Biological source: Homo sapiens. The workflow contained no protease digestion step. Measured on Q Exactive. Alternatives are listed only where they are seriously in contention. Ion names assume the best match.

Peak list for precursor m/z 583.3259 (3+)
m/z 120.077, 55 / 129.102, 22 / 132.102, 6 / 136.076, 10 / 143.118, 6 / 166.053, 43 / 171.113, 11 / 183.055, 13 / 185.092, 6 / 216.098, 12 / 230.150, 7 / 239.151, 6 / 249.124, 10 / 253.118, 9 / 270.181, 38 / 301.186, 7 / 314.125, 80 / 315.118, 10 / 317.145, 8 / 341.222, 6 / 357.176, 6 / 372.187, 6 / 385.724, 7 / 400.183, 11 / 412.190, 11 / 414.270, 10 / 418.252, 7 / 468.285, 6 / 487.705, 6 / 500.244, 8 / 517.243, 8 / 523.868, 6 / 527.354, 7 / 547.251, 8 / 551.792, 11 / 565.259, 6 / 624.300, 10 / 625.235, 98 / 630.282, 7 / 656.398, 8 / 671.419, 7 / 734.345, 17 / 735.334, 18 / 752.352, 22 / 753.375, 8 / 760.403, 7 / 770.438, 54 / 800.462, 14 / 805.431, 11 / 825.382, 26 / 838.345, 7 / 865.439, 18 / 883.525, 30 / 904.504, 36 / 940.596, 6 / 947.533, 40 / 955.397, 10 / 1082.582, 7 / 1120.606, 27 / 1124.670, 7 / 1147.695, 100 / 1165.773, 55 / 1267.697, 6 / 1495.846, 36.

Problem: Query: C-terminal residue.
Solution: Serine, i.e. S.

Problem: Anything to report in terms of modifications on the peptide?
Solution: None to report.

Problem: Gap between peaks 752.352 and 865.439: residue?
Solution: Subtraction gives 113.087, which matches the residue mass of leucine or isoleucine (L/I) (113.084).

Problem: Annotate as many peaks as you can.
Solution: y2 253.12, y5 624.30, y6 752.35, y7 865.44, b2 230.15, b3 301.19, b4 414.27, b5 527.35, b6 656.40, b7 770.44, b7 2+ 385.72, b8 883.53, b10 1124.67, b13 1495.85, y6-H2O 734.35, y6-NH3 735.33, internal IEN 357.18, internal KQD 372.19, internal QKQD 500.24

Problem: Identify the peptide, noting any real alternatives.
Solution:
#1 TKAIIENLIQKQDFS, probability 0.99

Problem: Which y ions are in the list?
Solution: y2, y5, y6 and y7.